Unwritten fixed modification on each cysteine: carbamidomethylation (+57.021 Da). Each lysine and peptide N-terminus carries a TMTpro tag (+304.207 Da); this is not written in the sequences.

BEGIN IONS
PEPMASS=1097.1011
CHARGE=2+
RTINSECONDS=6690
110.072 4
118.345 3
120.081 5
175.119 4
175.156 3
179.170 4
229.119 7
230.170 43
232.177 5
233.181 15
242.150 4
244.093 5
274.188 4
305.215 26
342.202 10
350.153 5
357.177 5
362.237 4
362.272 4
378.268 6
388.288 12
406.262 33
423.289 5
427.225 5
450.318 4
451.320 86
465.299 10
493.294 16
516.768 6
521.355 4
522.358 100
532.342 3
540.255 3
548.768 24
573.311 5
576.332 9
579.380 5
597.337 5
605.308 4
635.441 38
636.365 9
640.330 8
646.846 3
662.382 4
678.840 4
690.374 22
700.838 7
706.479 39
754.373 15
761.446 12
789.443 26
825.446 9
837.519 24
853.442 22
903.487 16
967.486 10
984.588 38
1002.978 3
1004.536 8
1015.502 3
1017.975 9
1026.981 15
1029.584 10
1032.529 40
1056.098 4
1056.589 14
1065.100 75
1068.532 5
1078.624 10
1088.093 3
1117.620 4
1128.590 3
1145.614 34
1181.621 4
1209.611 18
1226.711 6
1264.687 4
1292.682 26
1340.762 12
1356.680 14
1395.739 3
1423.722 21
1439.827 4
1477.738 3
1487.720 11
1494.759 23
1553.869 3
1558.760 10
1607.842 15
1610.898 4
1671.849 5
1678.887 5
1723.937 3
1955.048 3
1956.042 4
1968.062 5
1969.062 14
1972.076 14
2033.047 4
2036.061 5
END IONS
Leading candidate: TSM(+15.99)NVNEIFMAIAK (0.99)
Precursor error: +2.1 ppm
Intensity explained: 70%
Bond coverage: 12 of 13
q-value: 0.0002
Species: Homo sapiens
Stretches of unproven order: E7-I8
Peak labels:
451.320 y1
522.358 y2
635.441 y3
706.479 y4
837.519 y5
984.588 y6
1226.711 y8
1340.762 y9
1439.827 y10
1553.869 y11
406.262 b1
493.294 b2
640.330 b3
754.373 b4
853.442 b5
967.486 b6
1209.611 b8
1356.680 b9
1487.720 b10
1558.760 b11
1671.849 b12
1723.937 y13-CH4SO
576.332 b3-CH4SO
690.374 b4-CH4SO
789.443 b5-CH4SO
903.487 b6-CH4SO
1032.529 b7-CH4SO
1145.614 b8-CH4SO
1292.682 b9-CH4SO
1423.722 b10-CH4SO
1494.759 b11-CH4SO
1607.842 b12-CH4SO
1678.887 b13-CH4SO
378.268 a1
465.299 a2
825.446 a5
1181.621 a8
1065.100 prec-CH4SO(2+)
1088.093 prec-H2O(2+)
244.093 int. NE
350.153 int. FMA
357.177 int. NEI
120.081 imm(F)
305.215 intact tag

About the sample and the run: The peptides come from proteins digested with trypsin. Fragmentation mode: HCD.